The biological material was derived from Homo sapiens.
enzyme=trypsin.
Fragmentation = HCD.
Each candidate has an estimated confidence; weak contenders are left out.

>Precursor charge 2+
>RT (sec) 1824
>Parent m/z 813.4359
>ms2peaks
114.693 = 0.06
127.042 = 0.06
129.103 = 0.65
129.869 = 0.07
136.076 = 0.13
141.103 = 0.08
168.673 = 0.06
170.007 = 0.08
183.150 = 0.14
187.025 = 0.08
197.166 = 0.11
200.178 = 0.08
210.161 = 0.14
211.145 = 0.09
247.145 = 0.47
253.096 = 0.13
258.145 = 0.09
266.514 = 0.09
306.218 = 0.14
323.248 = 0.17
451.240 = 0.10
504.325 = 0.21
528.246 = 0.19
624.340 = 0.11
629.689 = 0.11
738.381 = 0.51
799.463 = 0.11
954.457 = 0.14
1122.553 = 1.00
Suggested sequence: KVLYPASEPLHDEK (prob. 0.90)
Mods: none
Formula: C74H116N18O23
Explained intensity: 65%
Bond coverage: 4 of 13
Observed mass: 1624.857 Da
Peak assignments: y1-H2O = 129.103 | immonium Y = 136.076 | a2 = 200.178 | b2-H2O = 210.161 | b2-NH3 = 211.145 | int. HD = 253.096 | y2-H2O = 258.145 | b3-H2O = 323.248 | b4 = 504.325 | y4 = 528.246 | y6 = 738.381 | y8 = 954.457 | y10 = 1122.553